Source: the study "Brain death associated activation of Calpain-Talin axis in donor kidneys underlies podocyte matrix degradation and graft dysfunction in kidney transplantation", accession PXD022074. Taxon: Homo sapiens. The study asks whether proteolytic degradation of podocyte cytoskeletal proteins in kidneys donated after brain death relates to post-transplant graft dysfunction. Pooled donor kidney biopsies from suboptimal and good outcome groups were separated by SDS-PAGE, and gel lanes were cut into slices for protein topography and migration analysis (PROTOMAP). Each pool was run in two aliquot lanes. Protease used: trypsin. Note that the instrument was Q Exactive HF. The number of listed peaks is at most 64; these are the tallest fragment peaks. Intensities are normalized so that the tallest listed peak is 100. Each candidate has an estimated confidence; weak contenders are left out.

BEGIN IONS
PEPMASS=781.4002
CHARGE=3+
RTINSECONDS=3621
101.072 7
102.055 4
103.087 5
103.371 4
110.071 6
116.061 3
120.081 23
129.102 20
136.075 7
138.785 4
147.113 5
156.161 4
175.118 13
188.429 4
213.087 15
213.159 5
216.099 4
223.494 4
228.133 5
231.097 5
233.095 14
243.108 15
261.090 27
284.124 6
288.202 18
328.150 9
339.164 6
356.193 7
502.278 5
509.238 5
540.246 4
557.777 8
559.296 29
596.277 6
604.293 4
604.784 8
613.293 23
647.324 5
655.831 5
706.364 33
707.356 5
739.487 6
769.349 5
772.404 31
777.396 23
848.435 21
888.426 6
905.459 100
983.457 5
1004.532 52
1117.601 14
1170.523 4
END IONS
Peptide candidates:
1. PDANKENTLNQLVGAAFGAAGQR (0.99)
Chemical formula: C99H160N32O34 | Bonds covered: 13 of 22 | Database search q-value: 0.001 | Protein: Methylmalonate-semialdehyde/malonate-semialdehyde dehydrogenase [acylating], mitochondrial (ALDH6A1, Q02252) | Residues: 294-316 | Taxon: Homo sapiens | Observed mass: 2341.179 Da | Peptide ends: one end was not made by the enzyme
Marked peaks: 101.07 = imm(Q), 102.06 = imm(E), 120.08 = imm(F), 175.12 = y1, 213.09 = b2, 213.16 = int. LV, 216.10 = int. NT, 228.13 = int. LN, 243.11 = int. NQ, 284.12 = b3, 328.15 = b6++, 356.19 = int. LNQ, 502.28 = y5, 509.24 = b5-NH3, 559.30 = y6, 604.29 = b11-H2O++, 604.78 = b11-NH3++, 613.29 = b11++, 706.36 = y7, 769.35 = b7, 777.40 = y8, 848.44 = y9, 888.43 = y10-NH3, 905.46 = y10, 1004.53 = y11, 1117.60 = y12